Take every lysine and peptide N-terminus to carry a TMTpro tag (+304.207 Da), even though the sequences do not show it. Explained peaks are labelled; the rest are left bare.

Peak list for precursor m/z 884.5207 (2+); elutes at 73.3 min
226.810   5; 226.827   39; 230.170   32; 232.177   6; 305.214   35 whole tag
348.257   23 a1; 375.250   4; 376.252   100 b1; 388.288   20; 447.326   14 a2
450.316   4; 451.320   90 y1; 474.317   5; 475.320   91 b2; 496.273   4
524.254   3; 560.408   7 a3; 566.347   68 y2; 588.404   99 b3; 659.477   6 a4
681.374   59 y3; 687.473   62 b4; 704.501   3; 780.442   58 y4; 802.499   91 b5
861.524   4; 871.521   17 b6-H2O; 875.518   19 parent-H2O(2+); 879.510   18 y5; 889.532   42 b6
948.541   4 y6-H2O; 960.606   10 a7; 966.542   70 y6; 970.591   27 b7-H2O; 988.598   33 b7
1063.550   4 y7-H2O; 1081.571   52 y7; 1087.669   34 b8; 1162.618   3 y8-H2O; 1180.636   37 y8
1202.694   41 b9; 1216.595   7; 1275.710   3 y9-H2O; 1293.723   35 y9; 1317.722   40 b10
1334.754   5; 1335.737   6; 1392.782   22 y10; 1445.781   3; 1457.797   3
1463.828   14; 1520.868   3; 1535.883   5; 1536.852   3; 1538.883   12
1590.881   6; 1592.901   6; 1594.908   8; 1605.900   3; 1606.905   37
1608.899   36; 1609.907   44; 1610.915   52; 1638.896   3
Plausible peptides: {"AVLVDSVVDDK": 0.99}
Molecular formula: C66[13C]14H136N14[15N]4O25 | Calculated mass: 1767.0275 Da | Mass error: -0.4 ppm | Explained intensity: 77% | Organism: Bdellovibrio bacteriovorus | Observed mass: 1767.027 Da | Residues the ladder does not order: none

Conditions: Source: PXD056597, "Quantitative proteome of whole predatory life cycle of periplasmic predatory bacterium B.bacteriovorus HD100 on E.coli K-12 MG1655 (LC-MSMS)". The sample was prepared from Bdellovibrio bacteriovorus HD100. Sample conditions: strain: HD100 and K-12 MG1655; material: cell pellet; genotype: wild type; medium: Ca/HEPES buffer. The peptides result from digestion with trypsin. Run on Orbitrap Fusion Lumos.